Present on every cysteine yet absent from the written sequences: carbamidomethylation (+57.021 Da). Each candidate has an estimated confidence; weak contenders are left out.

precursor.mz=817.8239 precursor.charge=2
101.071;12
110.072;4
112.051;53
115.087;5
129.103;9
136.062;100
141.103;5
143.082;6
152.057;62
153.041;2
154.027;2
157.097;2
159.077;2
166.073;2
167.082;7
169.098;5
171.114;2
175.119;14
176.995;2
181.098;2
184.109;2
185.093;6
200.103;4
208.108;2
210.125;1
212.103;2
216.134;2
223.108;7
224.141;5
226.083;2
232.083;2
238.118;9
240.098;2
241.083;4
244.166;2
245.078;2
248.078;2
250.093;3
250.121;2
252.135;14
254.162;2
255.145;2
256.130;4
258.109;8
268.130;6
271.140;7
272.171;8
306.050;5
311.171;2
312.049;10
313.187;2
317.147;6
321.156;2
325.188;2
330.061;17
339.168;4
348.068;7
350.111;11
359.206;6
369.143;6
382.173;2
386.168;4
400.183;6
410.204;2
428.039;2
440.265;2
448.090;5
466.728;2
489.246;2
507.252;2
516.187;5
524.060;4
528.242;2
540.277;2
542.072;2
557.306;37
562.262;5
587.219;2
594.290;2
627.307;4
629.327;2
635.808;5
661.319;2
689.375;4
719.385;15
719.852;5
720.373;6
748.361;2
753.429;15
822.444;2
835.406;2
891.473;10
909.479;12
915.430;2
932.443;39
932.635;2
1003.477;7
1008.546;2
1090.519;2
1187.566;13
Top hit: S(ph)VT(ph)PSAPSSVTNGDR - very strong
Modified residues: phosphorylation on S1 and phosphorylation on T3
Theoretical neutral mass: 1633.6386 Da
Mass error: -3.3 ppm
Bond coverage: 9 of 14
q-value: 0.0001
From protein: Branchpoint-bridging protein (bbp-1, Q8NIW7)
Location: 34-48
Species: Neurospora crassa
Assignments: {"932.443": "y9+", "175.119": "y1+", "1187.566": "y12+", "350.111": "b3-H3PO4+", "1003.477": "y10+", "448.090": "b3+", "169.098": "b2-H3PO4+", "562.262": "y5+", "635.808": "y13-H3PO4++", "748.361": "y7+", "1090.519": "y11+", "594.290": "y12++", "466.728": "y9++", "915.430": "y9-NH3+", "661.319": "y6+", "835.406": "y8+"}

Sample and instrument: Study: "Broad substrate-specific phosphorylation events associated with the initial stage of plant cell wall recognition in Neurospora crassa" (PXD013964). In terms of species, the sample is from Neurospora crassa. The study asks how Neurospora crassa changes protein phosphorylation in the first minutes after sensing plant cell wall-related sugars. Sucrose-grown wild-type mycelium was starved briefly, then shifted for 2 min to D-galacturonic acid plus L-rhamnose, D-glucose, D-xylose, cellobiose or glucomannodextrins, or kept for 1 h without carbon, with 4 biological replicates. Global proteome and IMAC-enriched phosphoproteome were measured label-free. The peptides come from proteins digested with trypsin. Spectra from Q Exactive.